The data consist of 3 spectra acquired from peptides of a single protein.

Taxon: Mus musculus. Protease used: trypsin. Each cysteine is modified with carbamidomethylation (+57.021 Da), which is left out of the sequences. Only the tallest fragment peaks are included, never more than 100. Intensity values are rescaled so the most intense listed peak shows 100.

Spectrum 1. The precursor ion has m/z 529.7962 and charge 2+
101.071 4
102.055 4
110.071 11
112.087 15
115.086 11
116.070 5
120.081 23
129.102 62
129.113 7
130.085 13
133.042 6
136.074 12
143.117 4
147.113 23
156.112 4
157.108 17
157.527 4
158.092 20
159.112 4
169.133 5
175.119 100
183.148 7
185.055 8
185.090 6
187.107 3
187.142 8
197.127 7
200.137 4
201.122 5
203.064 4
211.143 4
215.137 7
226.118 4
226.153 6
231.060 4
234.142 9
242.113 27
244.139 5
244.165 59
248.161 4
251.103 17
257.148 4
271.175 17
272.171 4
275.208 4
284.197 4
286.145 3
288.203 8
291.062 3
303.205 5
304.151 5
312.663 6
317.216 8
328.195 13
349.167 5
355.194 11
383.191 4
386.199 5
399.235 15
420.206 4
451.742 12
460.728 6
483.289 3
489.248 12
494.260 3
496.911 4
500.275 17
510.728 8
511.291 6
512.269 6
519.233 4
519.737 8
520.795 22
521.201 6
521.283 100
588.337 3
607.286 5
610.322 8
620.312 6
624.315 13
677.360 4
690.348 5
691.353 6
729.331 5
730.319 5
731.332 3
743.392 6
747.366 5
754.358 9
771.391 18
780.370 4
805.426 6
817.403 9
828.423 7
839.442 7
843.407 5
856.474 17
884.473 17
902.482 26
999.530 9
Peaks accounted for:
y1 175.119
y2 288.203
y5 677.360
y6 805.426
y7 902.482
y7^2+ 451.742
b5 624.315
b5^2+ 312.663
b6 771.391
b6^2+ 386.199
b7 884.473
y1-18 157.108
y1-17 158.092
y2-17 271.175
b5-17 607.286
b5-17^2+ 304.151
b6-17 754.358
a1 129.113
a6 743.392
a7 856.474
parent-18^2+ 520.795
parent-17^2+ 521.283
imm Q 101.071
imm R-17 112.087
imm F 120.081
Peptide call: RPQNQFIR, probability 98%

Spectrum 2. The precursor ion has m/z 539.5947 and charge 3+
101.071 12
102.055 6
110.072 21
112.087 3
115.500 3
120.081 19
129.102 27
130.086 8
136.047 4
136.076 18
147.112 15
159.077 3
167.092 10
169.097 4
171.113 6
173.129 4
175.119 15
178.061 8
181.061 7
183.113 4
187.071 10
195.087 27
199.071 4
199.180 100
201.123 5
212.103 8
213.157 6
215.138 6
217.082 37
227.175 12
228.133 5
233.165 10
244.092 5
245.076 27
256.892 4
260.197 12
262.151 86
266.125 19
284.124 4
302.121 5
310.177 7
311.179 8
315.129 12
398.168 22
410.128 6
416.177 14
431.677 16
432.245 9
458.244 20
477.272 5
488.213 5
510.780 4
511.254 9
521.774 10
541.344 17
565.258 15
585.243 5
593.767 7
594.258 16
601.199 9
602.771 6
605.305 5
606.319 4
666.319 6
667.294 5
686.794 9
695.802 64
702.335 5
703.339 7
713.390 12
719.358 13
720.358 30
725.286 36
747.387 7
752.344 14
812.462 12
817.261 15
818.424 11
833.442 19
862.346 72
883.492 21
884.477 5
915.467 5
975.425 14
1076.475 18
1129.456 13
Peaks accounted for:
y1 175.119
y2 262.151
y5 565.258
y6 725.286
y7 862.346
y7^2+ 431.677
y8 975.425
y8^2+ 488.213
y9 1076.475
y10^2+ 602.771
y11^2+ 667.294
y12^2+ 695.802
y13^2+ 752.344
b2 227.175
y10-18^2+ 593.767
y10-17^2+ 594.258
y12-18^2+ 686.794
a2 199.180
internal GE-28 159.077
internal IG 171.113
internal GE 187.071
internal TI 215.138
internal GEQ 315.129
internal GEQT 416.177
imm Q 101.071
imm E 102.055
imm H 110.072
imm R-17 112.087
Peptide call: LIGEQTIHCTSDSR, probability 99%

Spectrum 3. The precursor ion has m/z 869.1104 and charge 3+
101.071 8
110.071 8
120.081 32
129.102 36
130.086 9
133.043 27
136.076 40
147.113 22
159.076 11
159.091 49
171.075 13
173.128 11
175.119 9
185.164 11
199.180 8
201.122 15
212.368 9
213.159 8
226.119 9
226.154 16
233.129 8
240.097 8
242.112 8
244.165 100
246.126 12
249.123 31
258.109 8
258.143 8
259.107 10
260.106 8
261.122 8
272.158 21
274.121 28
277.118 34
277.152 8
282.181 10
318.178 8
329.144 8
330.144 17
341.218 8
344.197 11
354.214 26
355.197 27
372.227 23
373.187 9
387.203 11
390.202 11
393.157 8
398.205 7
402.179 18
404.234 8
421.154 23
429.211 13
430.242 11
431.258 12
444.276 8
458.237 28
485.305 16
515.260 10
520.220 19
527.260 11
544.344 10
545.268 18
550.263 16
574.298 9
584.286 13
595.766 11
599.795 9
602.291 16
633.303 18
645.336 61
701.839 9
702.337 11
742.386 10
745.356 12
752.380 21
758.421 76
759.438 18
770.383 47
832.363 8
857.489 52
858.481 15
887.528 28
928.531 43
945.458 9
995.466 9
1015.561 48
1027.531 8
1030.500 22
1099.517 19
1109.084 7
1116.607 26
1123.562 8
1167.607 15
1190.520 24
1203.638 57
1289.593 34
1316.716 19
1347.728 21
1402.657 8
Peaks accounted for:
y1 147.113
y2 244.165
y3 372.227
y4 485.305
y5 645.336
y6 758.421
y7 857.489
y8 928.531
y9 1015.561
y10 1116.607
y11 1203.638
y12 1316.716
b2 159.076
b3 272.158
b4 458.237
b5 545.268
b6 602.291
b8 770.383
b10 1030.500
b11 1190.520
b12 1289.593
b13 1402.657
y1-18 129.102
y1-17 130.086
y2-18 226.154
y3-18 354.214
y3-17 355.197
b5-18 527.260
b6-18 584.286
b8-18 752.380
a4 430.242
a6 574.298
a8 742.386
internal LS-28 173.128
internal VL-28 185.164
internal LS 201.122
internal VL 213.159
internal QP 226.119
internal PY-28 233.129
internal SGP 242.112
internal LC-28 246.126
internal SAV 258.143
internal CV 260.106
internal PY 261.122
internal LC 274.121
internal CVL 373.187
internal IWS 387.203
internal CLQ 402.179
internal PYC 421.154
internal PAPY 429.211
internal LCLQ 515.260
internal PYCV 520.220
internal PYCVL 633.303
imm Q 101.071
imm C(cam) 133.043
imm Y 136.076
imm W 159.091
Peptide call: TGIWSGPAPYCVLSTSAVLCLQPK, probability 99%

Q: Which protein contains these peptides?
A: Complement receptor type 2 (Cr2, P19070).

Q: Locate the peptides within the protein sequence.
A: TGIWSGPAPYCVLSTSAVLCLQPK (324-347), RPQNQFIR (473-480), LIGEQTIHCTSDSR (560-573).

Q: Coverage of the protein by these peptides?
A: Sequence coverage: 46/1025 residues, 4%.